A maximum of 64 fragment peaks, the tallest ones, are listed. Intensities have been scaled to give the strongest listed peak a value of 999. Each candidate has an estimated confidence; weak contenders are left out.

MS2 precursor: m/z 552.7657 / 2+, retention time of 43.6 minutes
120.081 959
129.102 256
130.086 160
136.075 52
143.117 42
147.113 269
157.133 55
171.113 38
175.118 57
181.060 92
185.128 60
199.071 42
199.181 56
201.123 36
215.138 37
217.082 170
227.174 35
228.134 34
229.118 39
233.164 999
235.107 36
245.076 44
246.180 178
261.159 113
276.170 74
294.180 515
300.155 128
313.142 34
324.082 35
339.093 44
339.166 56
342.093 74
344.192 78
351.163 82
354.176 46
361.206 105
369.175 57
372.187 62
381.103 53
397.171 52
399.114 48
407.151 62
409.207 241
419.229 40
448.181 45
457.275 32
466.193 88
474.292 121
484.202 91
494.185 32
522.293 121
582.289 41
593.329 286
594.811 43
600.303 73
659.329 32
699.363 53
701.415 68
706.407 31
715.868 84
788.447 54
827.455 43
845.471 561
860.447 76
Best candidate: DED[-18.0106]GLAIDFK, probability 0.90
Modifications: dehydration on D3; Chemical formula: C49H73N11O18; Calculated monoisotopic mass: 1103.5135 Da; Mass error: +3.0 ppm; Matched intensity: 51%; Bonds covered: 8 of 9; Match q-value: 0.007; Neutral mass: 1103.517 Da; Order taken from the database: D1-E2
Peak assignments:
- 120.08: imm(F)
- 129.10: y1-H2O
- 130.09: y1-NH3
- 143.12: internal-GL-CO
- 147.11: y1
- 157.13: internal-LA-CO
- 171.11: internal-GL
- 185.13: internal-LA
- 201.12: internal-ID-CO
- 217.08: a2
- 229.12: internal-ID
- 245.08: b2
- 276.17: y2-H2O
- 294.18: y2
- 300.16: internal-AID
- 324.08: b3-H2O
- 339.17: internal-D[-18.0106]GLA
- 342.09: b3
- 381.10: b4-H2O
- 397.17: internal-ED[-18.0106]GL
- 399.11: b4
- 409.21: y3
- 494.19: b5-H2O
- 522.29: y4
- 593.33: y5
- 706.41: y6
- 860.45: y8

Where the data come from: Proteolysis: trypsin. Instrument and fragmentation method: Q Exactive, HCD.